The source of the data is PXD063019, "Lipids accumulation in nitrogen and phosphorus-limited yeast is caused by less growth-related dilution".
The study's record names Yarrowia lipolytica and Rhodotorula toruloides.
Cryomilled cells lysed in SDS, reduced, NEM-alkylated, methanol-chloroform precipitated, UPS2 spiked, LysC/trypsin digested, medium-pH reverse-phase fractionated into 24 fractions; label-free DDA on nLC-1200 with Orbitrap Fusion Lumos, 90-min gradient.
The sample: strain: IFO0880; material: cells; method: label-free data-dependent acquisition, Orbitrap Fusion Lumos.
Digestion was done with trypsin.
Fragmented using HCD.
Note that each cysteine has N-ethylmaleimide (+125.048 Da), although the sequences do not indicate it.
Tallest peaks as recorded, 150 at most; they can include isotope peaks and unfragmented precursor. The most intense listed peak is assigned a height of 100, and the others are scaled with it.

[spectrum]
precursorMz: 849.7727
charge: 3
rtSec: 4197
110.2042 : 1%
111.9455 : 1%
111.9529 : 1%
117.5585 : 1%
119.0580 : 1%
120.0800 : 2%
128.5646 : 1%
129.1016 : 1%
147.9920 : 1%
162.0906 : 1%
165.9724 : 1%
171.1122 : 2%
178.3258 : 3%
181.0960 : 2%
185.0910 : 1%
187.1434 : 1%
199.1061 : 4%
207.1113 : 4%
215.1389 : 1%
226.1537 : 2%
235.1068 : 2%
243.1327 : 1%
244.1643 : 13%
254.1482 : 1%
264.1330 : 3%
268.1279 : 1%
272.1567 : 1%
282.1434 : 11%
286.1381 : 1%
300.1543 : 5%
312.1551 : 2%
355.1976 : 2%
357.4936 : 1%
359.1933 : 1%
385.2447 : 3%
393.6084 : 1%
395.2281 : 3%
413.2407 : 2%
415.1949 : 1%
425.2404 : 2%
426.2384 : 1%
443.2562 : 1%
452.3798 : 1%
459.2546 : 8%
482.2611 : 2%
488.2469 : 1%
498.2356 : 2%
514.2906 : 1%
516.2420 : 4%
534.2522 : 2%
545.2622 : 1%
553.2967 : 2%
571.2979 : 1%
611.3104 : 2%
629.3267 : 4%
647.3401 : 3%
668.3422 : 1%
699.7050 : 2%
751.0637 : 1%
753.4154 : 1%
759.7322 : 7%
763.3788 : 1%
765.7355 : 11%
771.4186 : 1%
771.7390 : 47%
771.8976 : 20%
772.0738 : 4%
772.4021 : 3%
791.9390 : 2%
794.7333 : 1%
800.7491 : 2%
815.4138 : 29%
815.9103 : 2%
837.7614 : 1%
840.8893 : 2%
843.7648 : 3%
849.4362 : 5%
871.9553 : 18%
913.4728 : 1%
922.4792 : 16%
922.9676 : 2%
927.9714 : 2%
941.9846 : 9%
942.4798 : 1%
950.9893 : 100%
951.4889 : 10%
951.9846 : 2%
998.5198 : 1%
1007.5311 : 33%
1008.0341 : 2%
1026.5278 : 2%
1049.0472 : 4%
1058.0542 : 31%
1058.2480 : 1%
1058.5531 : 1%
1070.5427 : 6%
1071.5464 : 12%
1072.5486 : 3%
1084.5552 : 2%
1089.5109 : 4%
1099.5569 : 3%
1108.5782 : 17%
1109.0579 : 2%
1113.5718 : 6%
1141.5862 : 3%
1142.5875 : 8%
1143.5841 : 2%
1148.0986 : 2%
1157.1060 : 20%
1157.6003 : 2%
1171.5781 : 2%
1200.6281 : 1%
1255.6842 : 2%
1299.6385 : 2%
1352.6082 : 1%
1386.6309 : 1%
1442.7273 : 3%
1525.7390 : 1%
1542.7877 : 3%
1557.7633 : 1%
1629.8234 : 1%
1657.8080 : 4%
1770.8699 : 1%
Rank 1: FSPTTIGTLSPLSRPPSSFDSQPK (prob. 99%)
Mods: none
Mass error: -2.1 ppm
Bond coverage: 13 of 23
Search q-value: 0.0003
Protein: Uncharacterized protein (FGENESH: predicted gene_2.264, A0A0K3C6C7)
Location: 64-87
Observed mass: 2546.296 Da
Labelled peaks: immonium F (120.0800) | y(1)-H2O (129.1016) | IG internal (171.1122) | PT-H2O internal (181.0960) | SP internal (185.0910) | TI-CO internal (187.1434) | PT internal (199.1061) | a(2) (207.1113) | TI internal (215.1389) | y(2)-H2O (226.1537) | b(2) (235.1068) | y(2) (244.1643) | PPS-H2O internal (264.1330) | SPT-H2O internal (268.1279) | PPS internal (282.1434) | SPT internal (286.1381) | PTT internal (300.1543) | y(3)-NH3 (355.1976) | GTLS internal (359.1933) | IGTL internal (385.2447) | PTTI internal (413.2407) | b(4)-H2O (415.1949) | y(4) (459.2546) | b(5)-H2O (516.2420) | b(5) (534.2522) | y(10)++ (545.2622) | b(6)-H2O (629.3267) | b(6) (647.3401) | y(14)-NH3++ (763.3788) | y(22)+++ (771.7390) | y(14)++ (771.8976) | y(22)+++ 13C (772.0738) | y(22)+++ 13C2 (772.4021) | y(23)+++ (800.7491) | y(15)++ (815.4138) | y(15)++ 13C (815.9103) | precursor-H2O+++ (843.7648) | y(16)++ (871.9553) | y(17)-H2O++ (913.4728) | y(17)++ (922.4792) | y(18)-H2O++ (941.9846) | y(18)-H2O++ 13C (942.4798) | y(18)++ (950.9893) | y(18)++ 13C (951.4889) | y(18)++ 13C2 (951.9846) | y(19)-H2O++ (998.5198) | y(19)++ (1007.5311) | y(19)++ 13C (1008.0341) | y(20)-H2O++ (1049.0472) | y(20)++ (1058.0542) | y(20)++ 13C (1058.5531) | b(11)-H2O (1084.5552) | y(10) (1089.5109) | y(21)++ (1108.5782) | y(22)-H2O++ (1148.0986) | y(22)++ (1157.1060) | y(22)++ 13C (1157.6003) | y(23)++ (1200.6281) | y(14) (1542.7877) | y(15) (1629.8234)